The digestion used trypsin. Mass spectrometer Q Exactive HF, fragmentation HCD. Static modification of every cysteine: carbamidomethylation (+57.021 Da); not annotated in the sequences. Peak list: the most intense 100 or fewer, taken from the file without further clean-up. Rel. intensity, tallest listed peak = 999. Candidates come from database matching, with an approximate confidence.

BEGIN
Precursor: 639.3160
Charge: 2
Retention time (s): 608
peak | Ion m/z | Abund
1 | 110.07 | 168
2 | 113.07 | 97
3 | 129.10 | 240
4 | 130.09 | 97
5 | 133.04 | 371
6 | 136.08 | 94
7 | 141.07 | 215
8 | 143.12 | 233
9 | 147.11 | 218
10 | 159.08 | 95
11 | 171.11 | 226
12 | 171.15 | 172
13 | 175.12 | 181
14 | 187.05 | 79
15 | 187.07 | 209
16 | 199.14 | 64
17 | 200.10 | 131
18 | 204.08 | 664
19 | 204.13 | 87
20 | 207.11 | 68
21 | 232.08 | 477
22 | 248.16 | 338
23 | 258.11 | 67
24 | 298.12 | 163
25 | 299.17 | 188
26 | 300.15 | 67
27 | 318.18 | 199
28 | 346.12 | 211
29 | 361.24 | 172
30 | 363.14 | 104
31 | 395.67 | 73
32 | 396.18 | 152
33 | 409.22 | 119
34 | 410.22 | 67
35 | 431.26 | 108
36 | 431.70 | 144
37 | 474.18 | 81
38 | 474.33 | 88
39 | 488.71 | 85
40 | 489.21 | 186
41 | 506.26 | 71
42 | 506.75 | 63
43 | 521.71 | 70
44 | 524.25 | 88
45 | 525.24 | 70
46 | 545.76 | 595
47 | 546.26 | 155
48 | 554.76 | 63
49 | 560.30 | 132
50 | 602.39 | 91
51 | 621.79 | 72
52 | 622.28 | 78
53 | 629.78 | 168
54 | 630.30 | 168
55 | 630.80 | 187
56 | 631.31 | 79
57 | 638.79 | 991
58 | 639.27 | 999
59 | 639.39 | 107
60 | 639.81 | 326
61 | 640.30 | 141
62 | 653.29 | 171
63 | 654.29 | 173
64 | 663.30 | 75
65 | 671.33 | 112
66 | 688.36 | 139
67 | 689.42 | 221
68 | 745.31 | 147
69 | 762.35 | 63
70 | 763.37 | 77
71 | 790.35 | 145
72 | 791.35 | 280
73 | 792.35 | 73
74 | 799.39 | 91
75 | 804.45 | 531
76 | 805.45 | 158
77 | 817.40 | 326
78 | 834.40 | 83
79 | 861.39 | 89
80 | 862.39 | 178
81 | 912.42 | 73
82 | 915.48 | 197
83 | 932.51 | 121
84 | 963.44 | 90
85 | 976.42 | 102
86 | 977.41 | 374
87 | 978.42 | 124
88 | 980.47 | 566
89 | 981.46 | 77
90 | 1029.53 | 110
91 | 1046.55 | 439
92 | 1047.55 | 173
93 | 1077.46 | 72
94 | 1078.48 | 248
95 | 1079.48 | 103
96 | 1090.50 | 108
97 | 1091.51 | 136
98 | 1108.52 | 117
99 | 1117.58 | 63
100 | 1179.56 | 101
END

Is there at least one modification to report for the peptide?
Yes; deamidation on N5.

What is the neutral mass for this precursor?
Computed: 1276.617 Da. Method: (m/z − 1.00728) × 2.

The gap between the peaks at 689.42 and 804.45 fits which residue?
The gap comes to 115.03. The residue that fits is asparagine (N) with deamidation, residue mass 115.03.

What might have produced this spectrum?
CANQN[Deamidated]SQLLTK [90%]

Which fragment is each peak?
204.08  a2
804.45  y7
232.08  b2
1046.55  y9
133.04  a1
248.16  y2
129.10  y1-H2O
689.42  y6
147.11  y1
346.12  b3
915.48  y8-NH3
630.80  p-NH3++
1047.55  y9 M+1
361.24  y3
630.30  p-H2O++
805.45  y7 M+1
932.51  y8
1029.53  y9-NH3
130.09  y1-NH3
602.39  y5
474.33  y4
474.18  b4
631.31  p-NH3++ M+1
1117.58  y10

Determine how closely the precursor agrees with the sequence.
Using the theoretical m/z of 639.3114, one obtains an error of +7.3 ppm.